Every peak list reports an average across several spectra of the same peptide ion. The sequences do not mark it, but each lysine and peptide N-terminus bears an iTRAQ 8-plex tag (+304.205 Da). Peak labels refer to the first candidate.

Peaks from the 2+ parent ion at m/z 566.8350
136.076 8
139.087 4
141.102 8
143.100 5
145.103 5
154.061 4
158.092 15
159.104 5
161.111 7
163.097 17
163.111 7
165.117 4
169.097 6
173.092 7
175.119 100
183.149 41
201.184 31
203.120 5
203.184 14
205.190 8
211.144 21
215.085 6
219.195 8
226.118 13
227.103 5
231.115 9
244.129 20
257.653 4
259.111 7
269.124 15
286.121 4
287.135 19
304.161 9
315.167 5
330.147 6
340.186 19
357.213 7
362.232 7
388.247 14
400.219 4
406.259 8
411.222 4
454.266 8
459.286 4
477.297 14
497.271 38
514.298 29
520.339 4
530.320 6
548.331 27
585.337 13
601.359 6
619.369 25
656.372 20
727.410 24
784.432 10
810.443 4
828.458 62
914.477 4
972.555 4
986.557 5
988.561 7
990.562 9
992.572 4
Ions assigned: 175.12 y1 +R | 304.16 y2 +E | 514.30 y4 +PI | 257.65 y4++ | 585.34 y5 +A | 656.37 y6 +A | 727.41 y7 +A | 406.26 b1 +T | 477.30 b2 +A | 548.33 b3 +A | 619.37 b4 +A | 158.09 y1-NH3 | 287.14 y2-NH3 | 400.22 y3-NH3 | 497.27 y4-NH3 | 459.29 b2-H2O | 530.32 b3-H2O | 601.36 b4-H2O | 520.34 a3 | 141.10 int AP-CO | 169.10 int AP | 183.15 int PI-CO | 211.14 int PI | 340.19 int PIE | 411.22 int APIE
Leading candidate: TAAAPIER
Probability: 0.99
Elemental formula: C42[13C]7H85N14[15N]O15
Bond coverage: 6 of 7
Order taken from the database: P5-I6

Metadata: The sample under study is from Arabidopsis thaliana. Fragmented by HCD.